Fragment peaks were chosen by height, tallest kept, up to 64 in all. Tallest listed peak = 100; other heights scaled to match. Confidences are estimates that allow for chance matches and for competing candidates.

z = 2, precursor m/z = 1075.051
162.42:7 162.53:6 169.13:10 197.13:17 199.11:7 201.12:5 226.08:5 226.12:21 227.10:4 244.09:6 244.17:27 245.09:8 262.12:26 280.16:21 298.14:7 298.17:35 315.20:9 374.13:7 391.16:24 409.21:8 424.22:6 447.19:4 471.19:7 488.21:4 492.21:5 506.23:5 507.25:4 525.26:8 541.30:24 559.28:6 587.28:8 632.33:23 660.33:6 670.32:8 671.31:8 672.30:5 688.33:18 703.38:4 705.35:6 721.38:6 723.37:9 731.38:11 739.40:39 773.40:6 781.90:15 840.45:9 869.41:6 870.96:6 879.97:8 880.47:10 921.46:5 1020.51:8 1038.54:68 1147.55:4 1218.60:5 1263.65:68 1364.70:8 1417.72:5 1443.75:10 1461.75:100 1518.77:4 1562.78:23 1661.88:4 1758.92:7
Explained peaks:
169.13  int. PV-CO
197.13  int. PV
199.11  int. TP
201.12  int. VT
226.08  int. NE-H2O
226.12  int. PQ
227.10  int. EP
244.09  int. NE
244.17  y2
245.09  b2-NH3
262.12  b2
298.14  int. PEA
298.17  y3-NH3
315.20  y3
374.13  b3-NH3
391.16  b3
424.22  int. PTPQ
471.19  b4-NH3
488.21  b4
525.26  int. PQPTT
541.30  y5
559.28  a5
587.28  b5
632.33  y12 2+
660.33  a6
670.32  b6-H2O
688.33  b6
721.38  y7-H2O
731.38  y14 2+
739.40  y7
773.40  y15-NH3 2+
781.90  y15 2+
840.45  y8
869.41  b8-NH3
870.96  y17-H2O 2+
879.97  y17 2+
880.47  y17 2+ isotope
1038.54  y10
1263.65  y12
1364.70  y13
1443.75  y14-H2O
1461.75  y14
1661.88  y16
1758.92  y17
Top candidate: FNEPVTPTPQPTTPTPEAPK (confidence 0.90)
Intensity explained: 83% | Measured neutral mass: 2148.087 Da | Residues whose order the peaks leave open: F1-N2, P9-Q10, P11-T12, P14-T15, P16-E17, P19-K20

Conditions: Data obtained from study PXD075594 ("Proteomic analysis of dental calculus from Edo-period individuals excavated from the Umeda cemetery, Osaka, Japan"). Calculus (<10 mg) decalcified with EDTA (Tryps-IN protocol); EDTA supernatant and washed pellet fractions digested with trypsin and Lys-C, C18 StageTip cleanup; LC-MS/MS on Orbitrap Q Exactive Plus. Experimental condition: organism: Homo sapiens; material: dental calculus (archaeological). Digested with trypsin. Note that the data were acquired on Q Exactive Plus with HCD fragmentation.